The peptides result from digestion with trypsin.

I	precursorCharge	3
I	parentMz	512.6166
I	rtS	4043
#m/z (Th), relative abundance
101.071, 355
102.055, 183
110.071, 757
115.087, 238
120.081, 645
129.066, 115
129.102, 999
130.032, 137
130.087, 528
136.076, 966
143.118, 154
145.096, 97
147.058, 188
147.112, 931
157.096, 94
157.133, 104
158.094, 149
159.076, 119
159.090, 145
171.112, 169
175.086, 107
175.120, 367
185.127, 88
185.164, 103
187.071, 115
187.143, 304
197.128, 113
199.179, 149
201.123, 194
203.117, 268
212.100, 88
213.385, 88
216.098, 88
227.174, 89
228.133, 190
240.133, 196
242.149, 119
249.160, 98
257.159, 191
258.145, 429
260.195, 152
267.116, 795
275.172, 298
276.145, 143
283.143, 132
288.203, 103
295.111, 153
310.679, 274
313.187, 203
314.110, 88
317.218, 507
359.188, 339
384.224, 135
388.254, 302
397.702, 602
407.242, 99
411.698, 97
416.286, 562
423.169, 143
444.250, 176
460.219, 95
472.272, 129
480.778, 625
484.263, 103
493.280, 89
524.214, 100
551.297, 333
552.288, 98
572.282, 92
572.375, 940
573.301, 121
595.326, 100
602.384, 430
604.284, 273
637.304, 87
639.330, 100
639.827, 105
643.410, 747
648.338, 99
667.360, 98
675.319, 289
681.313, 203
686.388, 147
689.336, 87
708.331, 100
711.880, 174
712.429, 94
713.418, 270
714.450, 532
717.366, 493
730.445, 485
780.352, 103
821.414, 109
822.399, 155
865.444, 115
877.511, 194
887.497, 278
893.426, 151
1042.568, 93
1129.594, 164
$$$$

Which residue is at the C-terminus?
It is lysine (K).

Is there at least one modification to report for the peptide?
Yes - propionamide on C8.

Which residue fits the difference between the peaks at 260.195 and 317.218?
A residue mass of 57.021, that of glycine (G), matches the observed gap of 57.023.

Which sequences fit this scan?
IGVHSGPC(pam)AAGVVGIK
Assignment confidence: 90%
Runners-up: none found

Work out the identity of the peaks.
147.112 is y1 +K; 260.195 is y2 +I; 317.218 is y3 +G; 416.286 is y4 +V; 572.375 is y6 +GV; 643.410 is y7 +A; 714.450 is y8 +A; 493.280 is y10++ +PC(pam); 1042.568 is y11 +G; 1129.594 is y12 +S; 711.880 is y15++ +GVH; 171.112 is b2 +IG; 407.242 is b4 +VH; 551.297 is b6 +SG; 648.338 is b7 +P; 822.399 is b8 +C(pam); 411.698 is b8++; 893.426 is b9 +A; 129.102 is y1-H2O; 130.087 is y1-NH3; 143.118 is a2; 228.133 is internal-AGV; 313.187 is internal-GVVG; 110.071 is Imm-H

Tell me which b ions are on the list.
b2, b4, b6, b7, b8 and b9.

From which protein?
Guanylyl cyclase C (Gucy2c, Q3UWA6), residues 920 to 935.

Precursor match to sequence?
We calculate m/z 512.6169, so the error is -0.7 ppm.